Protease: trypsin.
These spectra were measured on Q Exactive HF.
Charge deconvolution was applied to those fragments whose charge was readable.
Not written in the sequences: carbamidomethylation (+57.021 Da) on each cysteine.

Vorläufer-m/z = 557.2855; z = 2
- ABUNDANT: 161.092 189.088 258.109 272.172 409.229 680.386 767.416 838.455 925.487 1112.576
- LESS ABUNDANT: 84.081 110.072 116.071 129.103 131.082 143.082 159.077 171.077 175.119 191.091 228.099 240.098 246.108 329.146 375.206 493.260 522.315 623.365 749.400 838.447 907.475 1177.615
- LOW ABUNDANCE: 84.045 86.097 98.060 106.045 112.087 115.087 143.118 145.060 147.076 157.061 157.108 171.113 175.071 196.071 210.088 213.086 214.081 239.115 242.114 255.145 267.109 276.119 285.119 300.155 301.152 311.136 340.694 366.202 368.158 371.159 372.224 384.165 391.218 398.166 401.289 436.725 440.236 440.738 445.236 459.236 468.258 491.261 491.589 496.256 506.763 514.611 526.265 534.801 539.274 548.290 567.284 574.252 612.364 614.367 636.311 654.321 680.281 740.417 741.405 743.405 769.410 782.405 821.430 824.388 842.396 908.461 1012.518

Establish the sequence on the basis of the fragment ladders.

In neutral form, the 2+ precursor at m/z 557.2855 has a mass of 1112.556 Da.

Start at 19.018 (water plus a proton) and follow the y series from the C-terminus:
y1 175.119: +156.101 = R
y2 272.172: +97.053 = P
y3 409.229: +137.057 = H
y4 522.315: +113.086 = L/I
y5 623.365: +101.050 = T
y6 680.386: +57.021 = G
y7 767.416: +87.030 = S
y8 838.455: +71.039 = A
y9 925.487: +87.032 = S
y10 1012.518: +87.031 = S
From the final y ion to the whole peptide (MH+): 101.05 = T

b ions: N-terminus first, starting mass one proton (1.007):
b2 189.088: +188.081 = a gap, perhaps G + M, or S + T
b3 276.119: +87.031 = S
b? 842.396: +566.277 = a gap of unknown composition
How far from the last b ion to MH+ minus water? 253.16 = a gap, perhaps P + R

Peptide match TSSASGTIHPR; calc. mass 1112.557 Da. The ladders do not distinguish L from I.

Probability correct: 99%
Marked peaks:
imm. L/I: 86.097
imm. H: 110.072
imm. R-NH3: 112.087
int(SA-CO): 131.082
int(SG): 145.060
int(SS-CO): 147.076
int(SS-H2O): 157.061
y1-H2O: 157.108
int(SA): 159.077
a2: 161.092
b2-H2O: 171.077
int(SS): 175.071
y1: 175.119
b2: 189.088
int(SSA-H2O): 228.099
int(SSA): 246.108
y2-NH3: 255.145
b3-H2O: 258.109
y2: 272.172
b3: 276.119
b4-H2O: 329.146
y6++: 340.694
y7-H2O++: 375.206
y3-H2O: 391.218
y3: 409.229
y10++: 506.763
y4: 522.315
b7-H2O: 574.252
y5: 623.365
y6: 680.386
y7-H2O: 749.400
y7: 767.416
y8-NH3: 821.430
b9-H2O: 824.388
y8: 838.455
b9: 842.396
y9-H2O: 907.475
y9-NH3: 908.461
y9: 925.487
y10: 1012.518